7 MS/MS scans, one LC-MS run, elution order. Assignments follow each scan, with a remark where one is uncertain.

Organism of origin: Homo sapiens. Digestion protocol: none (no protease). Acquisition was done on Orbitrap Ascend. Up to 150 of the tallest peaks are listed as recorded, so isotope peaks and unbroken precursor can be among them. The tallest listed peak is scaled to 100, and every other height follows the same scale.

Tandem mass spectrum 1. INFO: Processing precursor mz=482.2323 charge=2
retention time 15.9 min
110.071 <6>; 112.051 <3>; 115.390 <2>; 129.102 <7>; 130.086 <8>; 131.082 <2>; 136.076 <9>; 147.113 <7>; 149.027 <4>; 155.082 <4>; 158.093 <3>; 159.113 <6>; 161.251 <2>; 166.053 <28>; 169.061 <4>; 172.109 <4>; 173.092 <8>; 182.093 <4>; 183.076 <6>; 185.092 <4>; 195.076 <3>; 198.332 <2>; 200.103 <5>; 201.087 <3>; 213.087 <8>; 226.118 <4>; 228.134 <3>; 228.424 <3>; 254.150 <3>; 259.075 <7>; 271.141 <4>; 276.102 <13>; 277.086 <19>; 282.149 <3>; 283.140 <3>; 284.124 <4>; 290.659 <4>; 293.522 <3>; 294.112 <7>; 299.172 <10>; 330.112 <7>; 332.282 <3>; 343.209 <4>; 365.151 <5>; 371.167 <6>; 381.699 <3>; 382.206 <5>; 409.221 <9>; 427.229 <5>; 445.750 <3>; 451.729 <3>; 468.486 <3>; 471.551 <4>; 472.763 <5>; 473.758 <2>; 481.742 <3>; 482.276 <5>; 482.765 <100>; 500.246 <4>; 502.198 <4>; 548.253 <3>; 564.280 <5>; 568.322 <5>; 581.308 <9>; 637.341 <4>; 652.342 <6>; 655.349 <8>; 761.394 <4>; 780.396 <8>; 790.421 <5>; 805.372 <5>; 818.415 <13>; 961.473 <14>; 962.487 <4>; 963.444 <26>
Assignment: QAVQATAQM[+15.9949]
Reliability: 99%
Runners-up: none in contention
PTMs: oxidation on M9
Monoisotopic mass: 962.4491 Da
Intensity explained: 26%
Cleavages seen: 6 of 8
Observed mass: 962.450 Da
Identified fragments: 166.053: y1, 294.112: y2, 365.151: y3, 200.103: b2, 299.172: b3, 427.229: b4, 276.102: y2-H2O, 277.086: y2-NH3, 182.093: b2-H2O, 183.076: b2-NH3, 409.221: b4-H2O, 581.308: b6-H2O, 652.342: b7-H2O, 780.396: b8-H2O, 172.109: a2

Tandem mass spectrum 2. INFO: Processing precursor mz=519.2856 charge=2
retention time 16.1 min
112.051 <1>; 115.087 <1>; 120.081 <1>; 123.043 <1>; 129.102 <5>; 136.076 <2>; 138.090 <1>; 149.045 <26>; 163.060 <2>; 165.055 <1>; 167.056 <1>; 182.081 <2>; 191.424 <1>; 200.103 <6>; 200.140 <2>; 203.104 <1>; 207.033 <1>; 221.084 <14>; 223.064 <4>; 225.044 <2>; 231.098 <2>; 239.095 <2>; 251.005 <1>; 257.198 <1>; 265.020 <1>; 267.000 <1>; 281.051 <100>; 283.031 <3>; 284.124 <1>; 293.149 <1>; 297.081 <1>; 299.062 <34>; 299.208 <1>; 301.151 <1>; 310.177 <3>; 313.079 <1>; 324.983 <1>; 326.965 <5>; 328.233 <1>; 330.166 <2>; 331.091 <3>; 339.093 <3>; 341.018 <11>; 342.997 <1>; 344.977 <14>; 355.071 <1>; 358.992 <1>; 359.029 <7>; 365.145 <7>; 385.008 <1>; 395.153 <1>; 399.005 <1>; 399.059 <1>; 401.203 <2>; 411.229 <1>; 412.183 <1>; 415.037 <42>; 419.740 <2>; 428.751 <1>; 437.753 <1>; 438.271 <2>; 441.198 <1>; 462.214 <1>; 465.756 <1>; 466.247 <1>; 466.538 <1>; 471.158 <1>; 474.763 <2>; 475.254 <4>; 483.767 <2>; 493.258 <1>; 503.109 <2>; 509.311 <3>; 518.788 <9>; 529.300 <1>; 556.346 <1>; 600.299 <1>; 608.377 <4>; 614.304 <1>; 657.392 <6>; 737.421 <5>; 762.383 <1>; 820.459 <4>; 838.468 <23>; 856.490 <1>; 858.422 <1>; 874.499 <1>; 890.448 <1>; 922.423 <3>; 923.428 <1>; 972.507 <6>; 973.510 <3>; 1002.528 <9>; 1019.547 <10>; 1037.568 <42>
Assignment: AQTEVAKKY
Reliability: 90%
Runners-up: none in contention
PTMs: none
Monoisotopic mass: 1036.5553 Da
Intensity explained: 23%
Cleavages seen: 8 of 8
Observed mass: 1036.557 Da
Identified fragments: 182.081: y1, 310.177: y2, 438.271: y3, 509.311: y4, 608.377: y5, 737.421: y6, 838.468: y7, 419.740: y7++, 483.767: y8++, 200.103: b2, 301.151: b3, 600.299: b6, 856.490: b8, 428.751: b8++, 293.149: y2-NH3, 820.459: y7-H2O, 411.229: y7-NH3++, 474.763: y8-H2O++, 475.254: y8-NH3++, 284.124: b3-NH3, 412.183: b4-H2O, 1037.568: precursor, 136.076: immonium Y

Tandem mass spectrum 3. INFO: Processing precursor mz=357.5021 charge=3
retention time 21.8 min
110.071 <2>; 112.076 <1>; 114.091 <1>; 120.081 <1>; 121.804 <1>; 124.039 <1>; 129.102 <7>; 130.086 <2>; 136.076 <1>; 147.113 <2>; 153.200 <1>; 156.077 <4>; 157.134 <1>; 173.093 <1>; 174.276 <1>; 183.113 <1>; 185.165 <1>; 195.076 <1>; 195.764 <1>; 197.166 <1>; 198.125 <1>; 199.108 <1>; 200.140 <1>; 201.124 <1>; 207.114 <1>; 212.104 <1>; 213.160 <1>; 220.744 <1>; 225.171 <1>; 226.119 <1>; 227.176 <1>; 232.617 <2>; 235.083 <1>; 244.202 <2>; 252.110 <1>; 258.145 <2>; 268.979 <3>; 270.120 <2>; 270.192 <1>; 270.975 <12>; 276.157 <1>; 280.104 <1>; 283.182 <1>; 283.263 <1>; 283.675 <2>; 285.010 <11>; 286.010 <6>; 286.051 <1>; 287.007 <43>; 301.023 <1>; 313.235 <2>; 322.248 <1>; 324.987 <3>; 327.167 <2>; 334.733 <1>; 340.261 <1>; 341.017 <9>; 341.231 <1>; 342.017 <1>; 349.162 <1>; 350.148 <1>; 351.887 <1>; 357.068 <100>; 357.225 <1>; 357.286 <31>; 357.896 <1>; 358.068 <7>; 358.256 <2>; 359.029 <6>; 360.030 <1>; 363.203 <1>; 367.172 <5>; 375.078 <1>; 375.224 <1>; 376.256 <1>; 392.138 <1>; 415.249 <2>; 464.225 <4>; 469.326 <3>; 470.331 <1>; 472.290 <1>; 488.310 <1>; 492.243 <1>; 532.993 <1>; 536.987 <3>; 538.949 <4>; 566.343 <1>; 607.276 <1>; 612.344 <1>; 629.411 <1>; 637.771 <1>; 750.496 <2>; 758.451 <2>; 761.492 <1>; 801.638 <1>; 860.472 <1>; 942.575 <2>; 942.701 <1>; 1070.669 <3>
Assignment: KSFEDPPNH
Reliability: 90%
Runners-up: none in contention
PTMs: none
Monoisotopic mass: 1069.4829 Da
Intensity explained: 8%
Cleavages seen: 6 of 8
Observed mass: 1069.484 Da
Identified fragments: 156.077: y1, 270.120: y2, 367.172: y3, 464.225: y4, 232.617: y4++, 363.203: b3, 492.243: b4, 607.276: b5, 252.110: y2-H2O, 349.162: y3-H2O, 350.148: y3-NH3, 198.125: b2-H2O, 199.108: b2-NH3, 110.071: immonium H, 120.081: immonium F

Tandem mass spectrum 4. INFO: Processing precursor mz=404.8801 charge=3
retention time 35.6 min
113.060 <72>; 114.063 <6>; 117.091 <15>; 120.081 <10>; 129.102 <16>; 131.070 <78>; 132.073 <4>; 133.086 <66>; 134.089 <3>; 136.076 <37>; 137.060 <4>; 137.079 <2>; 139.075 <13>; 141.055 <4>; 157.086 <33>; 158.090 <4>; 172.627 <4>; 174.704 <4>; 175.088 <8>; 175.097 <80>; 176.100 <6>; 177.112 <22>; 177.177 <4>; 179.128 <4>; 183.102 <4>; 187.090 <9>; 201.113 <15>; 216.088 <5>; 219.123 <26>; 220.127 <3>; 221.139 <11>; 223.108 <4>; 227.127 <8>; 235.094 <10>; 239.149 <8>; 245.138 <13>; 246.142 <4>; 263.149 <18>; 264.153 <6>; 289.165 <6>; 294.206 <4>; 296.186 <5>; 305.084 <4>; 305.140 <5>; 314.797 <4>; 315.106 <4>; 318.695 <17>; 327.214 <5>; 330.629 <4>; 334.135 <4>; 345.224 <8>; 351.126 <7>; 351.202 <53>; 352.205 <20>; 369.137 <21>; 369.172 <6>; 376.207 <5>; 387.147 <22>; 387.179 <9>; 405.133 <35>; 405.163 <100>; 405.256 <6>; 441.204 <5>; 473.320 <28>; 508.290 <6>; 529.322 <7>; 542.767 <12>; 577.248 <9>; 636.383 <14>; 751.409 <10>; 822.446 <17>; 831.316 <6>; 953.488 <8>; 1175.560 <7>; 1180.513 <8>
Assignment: KMMADYGIRK
Reliability: 99%
Runners-up: none in contention
PTMs: none
Monoisotopic mass: 1211.6155 Da
Intensity explained: 16%
Cleavages seen: 6 of 9
Observed mass: 1211.618 Da
Identified fragments: 473.320: y4, 636.383: y5, 318.695: y5++, 751.409: y6, 376.207: y6++, 822.446: y7, 953.488: y8, 542.767: y9++, 577.248: b5, 129.102: y1-H2O, 187.090: b3-H2O++, 136.076: immonium Y, 137.079: immonium Y isotope

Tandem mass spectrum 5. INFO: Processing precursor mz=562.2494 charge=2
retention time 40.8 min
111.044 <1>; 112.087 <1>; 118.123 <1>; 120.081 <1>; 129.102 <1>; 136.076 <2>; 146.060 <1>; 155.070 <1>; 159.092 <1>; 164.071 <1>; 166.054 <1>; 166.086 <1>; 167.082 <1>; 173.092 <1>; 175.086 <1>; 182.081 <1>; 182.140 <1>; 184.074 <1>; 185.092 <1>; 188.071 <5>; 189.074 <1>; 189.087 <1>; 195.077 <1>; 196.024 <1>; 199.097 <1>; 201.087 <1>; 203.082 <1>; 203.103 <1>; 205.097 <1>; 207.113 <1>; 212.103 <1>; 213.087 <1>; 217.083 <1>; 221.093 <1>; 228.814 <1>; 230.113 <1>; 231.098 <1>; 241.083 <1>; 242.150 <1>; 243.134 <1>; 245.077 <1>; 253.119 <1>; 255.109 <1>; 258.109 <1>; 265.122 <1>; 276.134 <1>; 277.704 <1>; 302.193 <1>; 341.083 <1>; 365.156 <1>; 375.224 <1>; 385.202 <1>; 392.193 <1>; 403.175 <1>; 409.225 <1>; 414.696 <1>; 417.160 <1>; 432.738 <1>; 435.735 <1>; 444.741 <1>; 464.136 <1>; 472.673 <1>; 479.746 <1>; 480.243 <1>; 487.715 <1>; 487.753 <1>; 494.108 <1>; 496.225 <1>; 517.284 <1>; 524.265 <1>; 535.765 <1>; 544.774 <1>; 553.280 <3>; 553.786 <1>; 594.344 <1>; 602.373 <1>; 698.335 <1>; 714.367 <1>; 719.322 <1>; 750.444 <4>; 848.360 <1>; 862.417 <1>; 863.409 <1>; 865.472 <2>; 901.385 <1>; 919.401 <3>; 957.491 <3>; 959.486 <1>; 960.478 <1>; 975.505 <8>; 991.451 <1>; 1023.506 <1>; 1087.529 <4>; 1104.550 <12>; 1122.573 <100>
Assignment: KESSATDEAW
Reliability: 60%
Runners-up: none in contention
Observed mass: 1122.484 Da
Identified fragments: 205.097: y1, 276.134: y2, 719.322: b7, 848.360: b8, 919.401: b9, 901.385: b9-H2O, 159.092: immonium W

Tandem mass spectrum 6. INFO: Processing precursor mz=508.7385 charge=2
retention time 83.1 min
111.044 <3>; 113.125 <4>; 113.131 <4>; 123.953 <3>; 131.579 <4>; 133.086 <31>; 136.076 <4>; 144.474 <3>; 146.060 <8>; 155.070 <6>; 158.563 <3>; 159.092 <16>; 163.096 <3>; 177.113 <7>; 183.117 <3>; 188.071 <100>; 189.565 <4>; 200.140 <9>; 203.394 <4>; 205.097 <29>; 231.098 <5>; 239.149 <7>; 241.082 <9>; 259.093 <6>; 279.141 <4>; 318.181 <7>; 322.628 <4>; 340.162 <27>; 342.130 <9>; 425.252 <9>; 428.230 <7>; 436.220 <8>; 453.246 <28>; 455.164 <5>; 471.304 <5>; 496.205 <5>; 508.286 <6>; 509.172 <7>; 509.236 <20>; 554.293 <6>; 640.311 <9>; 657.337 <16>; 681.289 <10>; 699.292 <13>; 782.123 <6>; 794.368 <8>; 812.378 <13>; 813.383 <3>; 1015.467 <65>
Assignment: EETPGANLW
Reliability: 99%
Runners-up: none in contention
PTMs: none
Monoisotopic mass: 1015.4611 Da
Intensity explained: 37%
Cleavages seen: 4 of 8
Observed mass: 1015.462 Da
Identified fragments: 205.097: y1, 318.181: y2, 657.337: y6, 259.093: b2, 699.292: b7, 812.378: b8, 640.311: y6-NH3, 241.082: b2-H2O, 342.130: b3-H2O, 496.205: b5-H2O, 681.289: b7-H2O, 794.368: b8-H2O, 231.098: a2, 340.162: int PGAN, 453.246: int PGANL, 159.092: immonium W, 813.383: b8 isotope

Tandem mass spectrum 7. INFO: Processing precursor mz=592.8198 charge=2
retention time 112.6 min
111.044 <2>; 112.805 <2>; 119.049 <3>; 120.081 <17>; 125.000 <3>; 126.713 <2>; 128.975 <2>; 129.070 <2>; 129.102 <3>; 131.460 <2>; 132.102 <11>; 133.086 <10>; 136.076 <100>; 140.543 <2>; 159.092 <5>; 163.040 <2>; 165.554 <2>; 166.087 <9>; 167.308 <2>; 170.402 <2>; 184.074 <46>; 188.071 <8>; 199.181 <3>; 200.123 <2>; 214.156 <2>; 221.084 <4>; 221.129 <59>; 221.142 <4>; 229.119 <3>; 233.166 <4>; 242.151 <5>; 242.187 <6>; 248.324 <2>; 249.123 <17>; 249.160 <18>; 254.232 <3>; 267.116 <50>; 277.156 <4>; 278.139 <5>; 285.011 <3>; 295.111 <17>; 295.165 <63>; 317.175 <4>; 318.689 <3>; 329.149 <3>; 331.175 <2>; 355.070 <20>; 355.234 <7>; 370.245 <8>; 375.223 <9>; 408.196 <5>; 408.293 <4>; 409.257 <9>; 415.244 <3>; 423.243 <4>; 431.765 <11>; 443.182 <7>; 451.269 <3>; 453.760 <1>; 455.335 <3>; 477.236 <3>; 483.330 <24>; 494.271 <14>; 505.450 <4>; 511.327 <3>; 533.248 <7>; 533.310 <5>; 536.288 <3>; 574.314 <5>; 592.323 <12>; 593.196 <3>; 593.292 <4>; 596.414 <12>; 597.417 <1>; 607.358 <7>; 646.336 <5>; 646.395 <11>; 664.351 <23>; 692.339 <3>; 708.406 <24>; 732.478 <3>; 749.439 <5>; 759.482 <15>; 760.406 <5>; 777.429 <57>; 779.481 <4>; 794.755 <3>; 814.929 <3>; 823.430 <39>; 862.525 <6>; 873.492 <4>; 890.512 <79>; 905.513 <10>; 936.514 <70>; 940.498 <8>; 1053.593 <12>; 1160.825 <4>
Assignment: TFLDTIATRF
Reliability: 99%
Runners-up: none in contention
PTMs: none
Monoisotopic mass: 1183.6237 Da
Intensity explained: 23%
Cleavages seen: 6 of 9
Observed mass: 1183.625 Da
Identified fragments: 166.087: y1, 494.271: y4, 607.358: y5, 708.406: y6, 823.430: y7, 936.514: y8, 249.123: b2, 477.236: b4, 221.129: a2, 120.081: immonium F